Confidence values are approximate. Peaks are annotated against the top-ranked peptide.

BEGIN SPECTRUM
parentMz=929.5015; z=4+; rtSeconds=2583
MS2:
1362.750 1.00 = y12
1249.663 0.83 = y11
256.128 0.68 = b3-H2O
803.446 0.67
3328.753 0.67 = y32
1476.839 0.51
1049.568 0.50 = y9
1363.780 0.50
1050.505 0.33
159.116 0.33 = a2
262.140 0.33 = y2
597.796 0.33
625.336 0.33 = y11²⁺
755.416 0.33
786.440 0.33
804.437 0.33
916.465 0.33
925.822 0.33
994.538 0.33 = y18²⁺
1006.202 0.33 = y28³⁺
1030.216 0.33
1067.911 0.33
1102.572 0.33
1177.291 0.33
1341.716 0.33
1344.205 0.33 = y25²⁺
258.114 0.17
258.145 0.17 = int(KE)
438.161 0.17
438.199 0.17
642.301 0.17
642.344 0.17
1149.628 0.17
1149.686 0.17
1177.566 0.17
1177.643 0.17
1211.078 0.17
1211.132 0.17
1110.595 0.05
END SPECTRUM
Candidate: VSSIGALAEISSGLKEANPASEQLLTVFVDKLANDK, probability 60%

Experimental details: Conditions of this sample: organism: Schwanniomyces etchellsii; strain: CECT 11406; material: yeast cells. Cleaved with trypsin. Data were collected on TripleTOF 6600+.